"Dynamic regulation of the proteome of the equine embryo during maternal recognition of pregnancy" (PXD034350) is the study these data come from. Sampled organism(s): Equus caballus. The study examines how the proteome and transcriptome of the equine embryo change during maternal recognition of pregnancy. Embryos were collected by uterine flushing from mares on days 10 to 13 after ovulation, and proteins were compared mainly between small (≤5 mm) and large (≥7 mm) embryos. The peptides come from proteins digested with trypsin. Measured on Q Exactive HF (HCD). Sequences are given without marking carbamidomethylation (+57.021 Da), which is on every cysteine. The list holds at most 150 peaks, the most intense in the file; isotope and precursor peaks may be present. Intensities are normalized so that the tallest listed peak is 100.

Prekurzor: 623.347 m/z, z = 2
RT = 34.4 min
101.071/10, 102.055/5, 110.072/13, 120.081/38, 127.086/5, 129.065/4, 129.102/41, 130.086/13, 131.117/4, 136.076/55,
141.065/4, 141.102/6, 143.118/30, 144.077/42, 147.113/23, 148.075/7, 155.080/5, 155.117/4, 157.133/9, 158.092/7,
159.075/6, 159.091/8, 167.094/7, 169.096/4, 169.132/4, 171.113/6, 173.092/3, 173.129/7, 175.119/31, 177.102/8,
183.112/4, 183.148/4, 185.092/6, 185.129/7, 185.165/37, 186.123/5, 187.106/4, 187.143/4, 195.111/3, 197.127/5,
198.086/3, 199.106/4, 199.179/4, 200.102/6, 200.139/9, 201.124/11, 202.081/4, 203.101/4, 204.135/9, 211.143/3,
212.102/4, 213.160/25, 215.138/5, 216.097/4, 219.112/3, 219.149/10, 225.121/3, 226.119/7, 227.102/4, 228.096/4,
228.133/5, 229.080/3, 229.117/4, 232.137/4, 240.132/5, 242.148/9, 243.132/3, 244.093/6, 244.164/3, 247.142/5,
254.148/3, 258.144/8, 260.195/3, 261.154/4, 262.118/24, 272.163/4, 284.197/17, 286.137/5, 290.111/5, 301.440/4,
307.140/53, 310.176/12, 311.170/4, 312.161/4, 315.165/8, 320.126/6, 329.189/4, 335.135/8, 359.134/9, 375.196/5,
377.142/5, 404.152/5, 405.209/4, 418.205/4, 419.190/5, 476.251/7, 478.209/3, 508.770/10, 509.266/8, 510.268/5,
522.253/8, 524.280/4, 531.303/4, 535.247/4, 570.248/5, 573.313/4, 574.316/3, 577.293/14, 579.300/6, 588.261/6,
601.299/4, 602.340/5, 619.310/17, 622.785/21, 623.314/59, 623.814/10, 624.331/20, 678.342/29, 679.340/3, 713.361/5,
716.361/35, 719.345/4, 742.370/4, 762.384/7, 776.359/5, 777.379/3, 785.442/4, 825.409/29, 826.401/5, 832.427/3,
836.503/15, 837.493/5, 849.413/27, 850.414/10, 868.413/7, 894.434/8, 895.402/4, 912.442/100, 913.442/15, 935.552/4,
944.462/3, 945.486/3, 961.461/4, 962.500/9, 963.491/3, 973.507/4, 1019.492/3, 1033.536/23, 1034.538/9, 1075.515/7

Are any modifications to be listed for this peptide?
No modifications to list.

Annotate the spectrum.
y1 147.113
y2 260.195
y7 762.384
y8 849.413
y9 962.500
y10 1033.536
b2 213.160
b3 284.197
y1-H2O 129.102
y1-NH3 130.086
a2 185.165
y8 iso1 850.414
y10 iso1 1034.538

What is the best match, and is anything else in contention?
- IVAISCAGDVLK	very strong, 99%

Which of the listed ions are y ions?
y1, y2, y7, y8, y9 and y10.

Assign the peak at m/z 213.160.
mz=213.160; ion=b2; description=the first 2 residues (IV), charge 1+